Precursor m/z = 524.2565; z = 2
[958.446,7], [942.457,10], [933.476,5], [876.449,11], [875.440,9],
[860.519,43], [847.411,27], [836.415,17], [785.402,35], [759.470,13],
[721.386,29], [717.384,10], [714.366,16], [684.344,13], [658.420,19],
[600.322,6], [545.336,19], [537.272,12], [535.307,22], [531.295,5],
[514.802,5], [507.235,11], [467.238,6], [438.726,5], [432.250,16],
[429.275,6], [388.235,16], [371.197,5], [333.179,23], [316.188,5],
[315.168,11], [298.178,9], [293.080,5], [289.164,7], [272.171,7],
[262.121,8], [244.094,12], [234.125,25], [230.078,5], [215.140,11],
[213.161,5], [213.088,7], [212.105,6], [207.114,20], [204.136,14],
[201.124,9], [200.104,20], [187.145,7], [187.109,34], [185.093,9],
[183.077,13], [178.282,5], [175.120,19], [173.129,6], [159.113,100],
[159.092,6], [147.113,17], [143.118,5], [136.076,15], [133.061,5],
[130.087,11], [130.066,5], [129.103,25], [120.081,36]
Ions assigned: y1 +R at 175.120, y2 +N at 289.164, y3 +V at 388.235, y4 +F at 535.307, y5 +W at 721.386, y6 +D at 836.415, y7 +P at 933.476, y7++ at 467.238, b2 +NP at 212.105, imm F at 120.081, imm W at 159.092
Possible identities:
* NPDWFVNR | 99%
PTMs: none | Error: +4.8 ppm | Precursor neutral mass: 1046.498 Da | Residues the ladder does not order: none

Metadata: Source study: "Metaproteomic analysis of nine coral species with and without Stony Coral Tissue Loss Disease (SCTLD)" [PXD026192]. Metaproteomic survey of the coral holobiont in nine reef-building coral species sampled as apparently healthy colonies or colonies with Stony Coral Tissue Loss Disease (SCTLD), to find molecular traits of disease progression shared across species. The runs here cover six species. Conditions of this sample: organism: Diploria labyrinthiformis; material: coral nubbin (tissue with skeleton). Peptides were produced with trypsin as the protease. Acquisition instrument: Orbitrap Fusion Lumos.